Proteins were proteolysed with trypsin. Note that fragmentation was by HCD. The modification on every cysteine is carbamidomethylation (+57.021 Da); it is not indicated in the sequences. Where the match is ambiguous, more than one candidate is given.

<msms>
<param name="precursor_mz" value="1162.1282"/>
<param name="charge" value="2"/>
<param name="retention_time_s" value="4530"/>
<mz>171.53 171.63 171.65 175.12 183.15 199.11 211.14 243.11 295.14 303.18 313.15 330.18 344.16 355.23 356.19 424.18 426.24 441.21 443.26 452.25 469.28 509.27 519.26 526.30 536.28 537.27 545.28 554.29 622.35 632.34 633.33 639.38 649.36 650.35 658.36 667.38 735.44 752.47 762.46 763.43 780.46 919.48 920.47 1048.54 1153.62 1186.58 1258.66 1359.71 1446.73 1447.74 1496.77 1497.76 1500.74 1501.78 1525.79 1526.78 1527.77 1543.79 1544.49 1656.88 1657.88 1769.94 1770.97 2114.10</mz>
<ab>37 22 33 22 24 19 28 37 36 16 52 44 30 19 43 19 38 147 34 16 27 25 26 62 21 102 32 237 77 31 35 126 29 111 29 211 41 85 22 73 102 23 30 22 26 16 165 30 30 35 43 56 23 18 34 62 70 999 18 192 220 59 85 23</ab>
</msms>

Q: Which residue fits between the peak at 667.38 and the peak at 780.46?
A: Gap: 113.08 | Match: leucine or isoleucine (L/I) | Residue mass: 113.08

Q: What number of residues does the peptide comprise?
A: A total of 20 residues.

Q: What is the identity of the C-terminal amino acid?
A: The residue is arginine (R).

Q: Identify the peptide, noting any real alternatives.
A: LPTNQLLPSTPIENFLNQQR (99%)

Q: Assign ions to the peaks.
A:
mz,ion
175.12,y1
303.18,y2
545.28,y4
658.36,y5
919.48,y7
1258.66,y10
1359.71,y11
1446.73,y12
1543.79,y13
1656.88,y14
211.14,b2
426.24,b4
554.29,b5
667.38,b6
780.46,b7
1525.79,y13-H2O
1048.54,y18-NH3 2+
536.28,b5-H2O
537.27,b5-NH3
649.36,b6-H2O
650.35,b6-NH3
762.46,b7-H2O
763.43,b7-NH3
1501.78,b14-NH3
183.15,a2
526.30,a5
639.38,a6
752.47,a7
1153.62,parent-NH3 2+
199.11,int(PT)
243.11,int(NQ)
295.14,int(PTN-H2O)
313.15,int(PTN)
344.16,int(TNQ)
355.23,int(QLL)
356.19,int(NQL)
441.21,int(PTNQ)
469.28,int(NQLL)
1447.74,y12 iso1
1526.78,y13-H2O iso1
1657.88,y14 iso1